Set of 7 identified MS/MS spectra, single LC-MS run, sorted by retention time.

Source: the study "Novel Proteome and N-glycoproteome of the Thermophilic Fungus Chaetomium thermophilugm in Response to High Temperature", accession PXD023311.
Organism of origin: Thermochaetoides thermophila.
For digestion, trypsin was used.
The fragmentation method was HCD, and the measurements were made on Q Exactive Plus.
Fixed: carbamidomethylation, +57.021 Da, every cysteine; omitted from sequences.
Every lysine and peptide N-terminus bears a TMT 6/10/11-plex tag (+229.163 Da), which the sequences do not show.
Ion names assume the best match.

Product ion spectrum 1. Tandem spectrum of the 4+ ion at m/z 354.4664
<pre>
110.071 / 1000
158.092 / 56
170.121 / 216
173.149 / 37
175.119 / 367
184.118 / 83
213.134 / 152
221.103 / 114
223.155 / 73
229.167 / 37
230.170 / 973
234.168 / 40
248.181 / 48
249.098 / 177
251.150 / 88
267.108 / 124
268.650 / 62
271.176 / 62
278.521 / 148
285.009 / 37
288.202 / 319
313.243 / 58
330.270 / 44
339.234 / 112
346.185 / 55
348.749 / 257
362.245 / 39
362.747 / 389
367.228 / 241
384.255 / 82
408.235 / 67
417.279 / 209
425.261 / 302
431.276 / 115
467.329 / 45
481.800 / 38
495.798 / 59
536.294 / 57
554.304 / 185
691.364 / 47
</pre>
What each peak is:
  175.119 y1 +R
  288.202 y2 +L
  425.261 y3 +H
  213.134 y3^2
  554.304 y4 +E
  691.364 y5 +H
  346.185 y5^2
  367.228 b1 +H
  184.118 b1^2
  362.747 b2^2 +K
  431.276 b3^2 +H
  495.798 b4^2 +E
  158.092 y1-NH3
  271.176 y2-NH3
  408.235 y3-NH3
  536.294 y4-H2O
  268.650 y4-H2O^2
  339.234 a1
  223.155 internal-HL-CO
  249.098 internal-HE-H2O
  251.150 internal-HL
  267.108 internal-HE
  110.071 immonium H
  230.170 cleaved tag
Interpretation: HKHEHLR (prob. 99%)
Mods: only the fixed ones
Intensity explained: 78%
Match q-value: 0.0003
Organism: Chaetomium thermophilum

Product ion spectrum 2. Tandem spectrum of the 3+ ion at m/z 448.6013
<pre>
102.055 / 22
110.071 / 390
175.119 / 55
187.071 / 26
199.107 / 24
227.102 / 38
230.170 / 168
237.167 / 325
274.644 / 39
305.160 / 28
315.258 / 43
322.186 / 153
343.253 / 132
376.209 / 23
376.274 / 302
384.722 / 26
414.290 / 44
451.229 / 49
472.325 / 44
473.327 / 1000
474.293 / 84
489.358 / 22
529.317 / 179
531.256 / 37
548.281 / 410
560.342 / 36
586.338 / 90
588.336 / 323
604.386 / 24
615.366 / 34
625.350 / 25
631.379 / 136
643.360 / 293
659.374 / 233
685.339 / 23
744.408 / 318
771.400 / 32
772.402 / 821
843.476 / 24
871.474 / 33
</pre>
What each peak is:
  376.274 y1 +K
  473.327 y2 +P
  237.167 y2^2
  343.253 b1 +L
  414.290 b2 +A
  529.317 b3 +D
  586.338 b4 +G
  643.360 b5 +G
  772.402 b6 +E
  871.474 b7 +V
  625.350 b5-H2O
  315.258 a1
  615.366 a5
  744.408 a6
  843.476 a7
  187.071 internal-AD
  102.055 immonium E
  230.170 cleaved tag
Interpretation: LADGGEVPK (prob. 99%)
Mods: only the fixed ones
Intensity explained: 63%
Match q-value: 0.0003
Organism: Chaetomium thermophilum

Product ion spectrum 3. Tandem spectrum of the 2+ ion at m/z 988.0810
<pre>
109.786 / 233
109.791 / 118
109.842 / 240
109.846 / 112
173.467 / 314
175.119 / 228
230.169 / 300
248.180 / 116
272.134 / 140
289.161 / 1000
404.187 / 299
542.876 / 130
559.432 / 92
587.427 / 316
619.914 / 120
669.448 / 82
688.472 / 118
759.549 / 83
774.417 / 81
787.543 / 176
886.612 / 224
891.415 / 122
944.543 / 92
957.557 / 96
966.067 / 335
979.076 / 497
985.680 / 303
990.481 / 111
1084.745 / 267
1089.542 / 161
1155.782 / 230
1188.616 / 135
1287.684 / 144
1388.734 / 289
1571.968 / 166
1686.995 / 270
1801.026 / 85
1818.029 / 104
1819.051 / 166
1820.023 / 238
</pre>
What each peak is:
  175.119 y1 +R
  289.161 y2 +N
  404.187 y3 +D
  891.415 y8
  990.481 y9 +V
  1089.542 y10 +V
  1188.616 y11 +V
  1287.684 y12 +V
  1388.734 y13 +T
  587.427 b1 +K
  688.472 b2 +T
  787.543 b3 +V
  886.612 b4 +V
  985.680 b5 +V
  1084.745 b6 +V
  1155.782 b7 +A
  1571.968 b11
  1686.995 b12 +D
  1801.026 b13 +N
  272.134 y2-NH3
  619.914 b8-H2O^2
  669.448 b9-H2O^2
  559.432 a1
  759.549 a3
  979.076 p-H2O^2
  230.169 cleaved tag
Interpretation: KTVVVVATVTDDNR (prob. 99%)
Mods: only the fixed ones
Intensity explained: 71%
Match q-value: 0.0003
Organism: Chaetomium thermophilum

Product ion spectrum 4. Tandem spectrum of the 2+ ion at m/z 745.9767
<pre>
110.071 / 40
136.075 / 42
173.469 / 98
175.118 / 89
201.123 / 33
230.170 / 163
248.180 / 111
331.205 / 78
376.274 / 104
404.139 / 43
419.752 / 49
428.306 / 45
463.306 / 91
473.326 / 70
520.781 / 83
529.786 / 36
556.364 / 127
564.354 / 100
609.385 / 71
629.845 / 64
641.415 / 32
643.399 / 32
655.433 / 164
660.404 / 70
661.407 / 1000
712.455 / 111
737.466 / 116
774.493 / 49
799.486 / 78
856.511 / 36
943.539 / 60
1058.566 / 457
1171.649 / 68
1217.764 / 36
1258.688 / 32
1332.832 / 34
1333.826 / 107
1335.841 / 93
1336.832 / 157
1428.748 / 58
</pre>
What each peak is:
  175.118 y1 +R
  1217.764 b6
  609.385 b6^2
  737.466 p-NH3^2
  230.170 cleaved tag
Interpretation: KEFILQVR (prob. 90%)
Mods: only the fixed ones
Intensity explained: 11%
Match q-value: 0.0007
Organism: Chaetomium thermophilum

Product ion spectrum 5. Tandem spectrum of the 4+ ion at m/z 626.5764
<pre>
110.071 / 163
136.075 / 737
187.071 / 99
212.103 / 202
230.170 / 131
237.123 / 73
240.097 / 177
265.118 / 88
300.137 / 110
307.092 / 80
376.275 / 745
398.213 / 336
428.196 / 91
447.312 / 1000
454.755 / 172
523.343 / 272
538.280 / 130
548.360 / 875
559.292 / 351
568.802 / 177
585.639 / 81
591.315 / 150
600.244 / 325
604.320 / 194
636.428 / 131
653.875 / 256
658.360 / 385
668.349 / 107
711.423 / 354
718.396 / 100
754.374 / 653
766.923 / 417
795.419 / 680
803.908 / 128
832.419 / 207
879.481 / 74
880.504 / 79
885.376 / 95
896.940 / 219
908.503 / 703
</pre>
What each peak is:
  376.275 y1 +K
  447.312 y2 +A
  548.360 y3 +T
  711.423 y4 +Y
  559.292 b3 +DVD
  658.360 b4 +V
  795.419 b5 +H
  398.213 b5^2
  908.503 b6 +I
  454.755 b6^2
  568.802 b8^2 +PM
  604.320 b9^2 +A
  668.349 b10^2 +Q
  754.374 b12^2 +GD
  803.908 b13^2 +V
  832.419 b14^2 +G
  896.940 b15^2 +E
  879.481 y6-H2O
  880.504 a6
  187.071 internal-GE
  237.123 internal-YT-CO
  265.118 internal-YT
  300.137 internal-PMA
  428.196 internal-PMAQ
  600.244 internal-PMAQGD
  110.071 immonium H
  136.075 immonium Y
  230.170 cleaved tag
Interpretation: DVDVHIPMAQGDVGEYTAK (prob. 99%)
Mods: only the fixed ones
Intensity explained: 82%
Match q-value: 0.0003
Organism: Chaetomium thermophilum

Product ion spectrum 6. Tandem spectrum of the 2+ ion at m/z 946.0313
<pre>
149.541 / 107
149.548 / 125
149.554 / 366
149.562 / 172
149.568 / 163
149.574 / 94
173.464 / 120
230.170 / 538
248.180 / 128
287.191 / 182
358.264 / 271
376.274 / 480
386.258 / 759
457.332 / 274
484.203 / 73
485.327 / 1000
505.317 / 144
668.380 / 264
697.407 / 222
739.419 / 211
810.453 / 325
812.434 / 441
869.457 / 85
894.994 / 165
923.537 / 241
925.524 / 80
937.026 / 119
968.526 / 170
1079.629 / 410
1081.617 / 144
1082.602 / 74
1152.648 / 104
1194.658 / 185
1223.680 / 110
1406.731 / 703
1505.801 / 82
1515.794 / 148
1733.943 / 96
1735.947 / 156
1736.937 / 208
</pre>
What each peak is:
  376.274 y1 +K
  505.317 y2 +E
  668.380 y3 +Y
  739.419 y4 +A
  810.453 y5 +A
  923.537 y6 +I
  1079.629 y8 +GV
  1194.658 y9 +D
  1406.731 y11 +PD
  1505.801 y12 +V
  287.191 b1 +G
  386.258 b2 +V
  485.327 b3 +V
  697.407 b5 +PD
  812.434 b6 +D
  869.457 b7 +G
  968.526 b8 +V
  1152.648 b10 +IA
  1223.680 b11 +A
  1515.794 b13 +YE
  358.264 a2
  457.332 a3
  937.026 p-H2O^2
  484.203 internal-PDDGV
  230.170 cleaved tag
Interpretation: GVVPDDGVIAAYEK (prob. 99%)
Mods: only the fixed ones
Intensity explained: 77%
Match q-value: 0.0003
Organism: Chaetomium thermophilum

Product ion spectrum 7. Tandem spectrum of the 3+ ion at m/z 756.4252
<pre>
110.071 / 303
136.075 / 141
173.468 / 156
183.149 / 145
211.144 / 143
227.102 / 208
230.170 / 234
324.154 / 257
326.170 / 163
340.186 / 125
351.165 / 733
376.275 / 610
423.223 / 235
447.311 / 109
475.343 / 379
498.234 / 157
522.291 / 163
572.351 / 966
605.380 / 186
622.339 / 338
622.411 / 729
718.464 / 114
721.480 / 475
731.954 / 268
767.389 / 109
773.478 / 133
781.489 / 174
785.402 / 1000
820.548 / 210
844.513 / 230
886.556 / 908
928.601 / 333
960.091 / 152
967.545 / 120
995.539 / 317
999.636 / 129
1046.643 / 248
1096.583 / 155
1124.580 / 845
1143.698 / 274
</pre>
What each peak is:
  376.275 y1 +K
  475.343 y2 +V
  622.411 y3 +F
  721.480 y4 +V
  820.548 y5 +V
  1046.643 y7 +PE
  1143.698 y8 +P
  572.351 y8^2
  622.339 b4
  785.402 b5 +Y
  995.539 b7 +PI
  1124.580 b8 +E
  605.380 y3-NH3
  767.389 b5-H2O
  967.545 a7
  1096.583 a8
  183.149 internal-PI-CO
  211.144 internal-PI
  227.102 internal-EP
  324.154 internal-EPP
  326.170 internal-PEV
  340.186 internal-PIE
  423.223 internal-PPEV
  522.291 internal-PPEVV
  136.075 immonium Y
  230.170 cleaved tag
Interpretation: FGSTYPIEPPEVVFVK (prob. 99%)
Mods: only the fixed ones
Intensity explained: 69%
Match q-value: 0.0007
Organism: Chaetomium thermophilum